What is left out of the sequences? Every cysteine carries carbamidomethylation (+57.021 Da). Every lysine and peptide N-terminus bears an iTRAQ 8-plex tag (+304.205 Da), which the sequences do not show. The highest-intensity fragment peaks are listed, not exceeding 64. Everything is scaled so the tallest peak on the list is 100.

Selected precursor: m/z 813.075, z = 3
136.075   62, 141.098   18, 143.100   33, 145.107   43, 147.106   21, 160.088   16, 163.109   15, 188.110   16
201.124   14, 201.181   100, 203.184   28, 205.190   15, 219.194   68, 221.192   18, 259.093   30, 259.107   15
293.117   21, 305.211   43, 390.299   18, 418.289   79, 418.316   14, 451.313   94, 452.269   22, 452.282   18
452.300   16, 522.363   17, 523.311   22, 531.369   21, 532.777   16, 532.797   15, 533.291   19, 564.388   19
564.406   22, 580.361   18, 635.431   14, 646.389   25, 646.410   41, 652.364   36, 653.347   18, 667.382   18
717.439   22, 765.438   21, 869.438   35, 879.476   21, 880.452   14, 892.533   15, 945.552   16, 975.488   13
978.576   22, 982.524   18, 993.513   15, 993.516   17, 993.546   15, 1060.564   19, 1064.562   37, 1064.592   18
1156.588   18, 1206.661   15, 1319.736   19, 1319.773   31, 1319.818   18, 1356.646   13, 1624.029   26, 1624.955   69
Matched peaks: 451.31 [y1 +K], 580.36 [y2 +E], 667.38 [y3 +S], 869.44 [y5 +SD], 982.52 [y6 +L], 993.51 [y15^2+], 452.28 [b1 +F], 523.31 [b2 +A], 652.36 [b3 +E], 765.44 [b4 +I], 879.48 [b5 +N], 993.52 [b6 +N], 1064.56 [b7 +A], 1356.65 [b9 +YE], 532.80 [y7-NH3^2+], 975.49 [b6-H2O], 136.08 [imm(Y)], 305.21 [cleaved tag], 533.29 [y7-NH3^2+ isotope]
Best hit: FAEINNAYEVLSDSEK (confidence 99%)
PTMs: only the fixed ones
Monoisotopic mass: 2436.2634 Da
Explained intensity: 32%
Cleavages seen: 13 of 15
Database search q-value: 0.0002
Order not fixed by the main ion series: Y8-E9, S12-D13
Apparently also in the isolation window: LLDAVEDLK, charge 2, m/z 812.47; its peaks: 531.37 [b2], 564.39 [y2], 717.44 [b4], 945.55 [b6], 978.58 [y6], 1060.56 [b7], 1206.66 [y8]

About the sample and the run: The origin of the sample is Arachis hypogaea. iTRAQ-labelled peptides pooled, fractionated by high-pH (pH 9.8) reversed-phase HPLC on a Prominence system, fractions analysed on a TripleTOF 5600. Sample conditions: run type: fraction series; material: shell; extract: high-pH reversed-phase peptide fraction; itraq channels: mixed treatment conditions. Proteins were proteolysed with trypsin. The experiment used TripleTOF 5600 as its mass spectrometer.